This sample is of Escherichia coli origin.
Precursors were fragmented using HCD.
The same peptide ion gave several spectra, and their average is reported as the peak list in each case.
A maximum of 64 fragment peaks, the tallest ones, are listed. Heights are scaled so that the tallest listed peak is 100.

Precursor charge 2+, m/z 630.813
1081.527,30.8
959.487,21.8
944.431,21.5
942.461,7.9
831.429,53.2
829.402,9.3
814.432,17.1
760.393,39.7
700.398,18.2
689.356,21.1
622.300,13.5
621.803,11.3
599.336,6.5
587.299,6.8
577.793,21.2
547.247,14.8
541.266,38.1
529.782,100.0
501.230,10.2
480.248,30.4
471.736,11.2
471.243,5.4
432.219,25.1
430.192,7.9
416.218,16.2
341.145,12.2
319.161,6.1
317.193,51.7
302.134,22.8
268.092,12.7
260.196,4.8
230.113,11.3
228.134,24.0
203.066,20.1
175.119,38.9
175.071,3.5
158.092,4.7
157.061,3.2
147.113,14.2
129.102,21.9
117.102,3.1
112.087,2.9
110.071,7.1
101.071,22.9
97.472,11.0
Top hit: SDVQAAK[Methyl]DDAAR
Match probability: 90%
Other candidates: SDVQAAKD[Methyl]DAAR (prob. 5%)
Modified residues: methylation on K7; Theoretical neutral mass: 1259.6106 Da; Cleavages seen: 10 of 11; From protein: Major outer membrane lipoprotein Lpp (lpp, P69776); Taxon: Escherichia coli
Interpreted peaks for the leading candidate:
1081.527,30.8 ?
959.487,21.8 y(9)
944.431,21.5 b(9)
942.461,7.9 y(9)-17
831.429,53.2 y(8)
829.402,9.3 b(8)
814.432,17.1 ?
760.393,39.7 y(7)
700.398,18.2 ?
689.356,21.1 y(6)
622.300,13.5 precursor-17^2
621.803,11.3 precursor-18^2
599.336,6.5 ?
587.299,6.8 y(11)^2
577.793,21.2 ?
547.247,14.8 y(5)
541.266,38.1 ?
529.782,100.0 y(10)^2
501.230,10.2 b(5)
480.248,30.4 y(9)^2
471.736,11.2 y(9)-17^2
471.243,5.4 y(9)-18^2
432.219,25.1 y(4)
430.192,7.9 b(4)
416.218,16.2 y(8)^2
341.145,12.2 ?
319.161,6.1 ?
317.193,51.7 y(3)
302.134,22.8 b(3)
268.092,12.7 ?
260.196,4.8 ?
230.113,11.3 ?
228.134,24.0 internal VQ
203.066,20.1 b(2)
175.119,38.9 y(1)
175.071,3.5 a(2)
158.092,4.7 y(1)-17
157.061,3.2 ?
147.113,14.2 ?
129.102,21.9 ?
117.102,3.1 ?
112.087,2.9 Imm-R-17
110.071,7.1 ?
101.071,22.9 Imm-Q
97.472,11.0 ?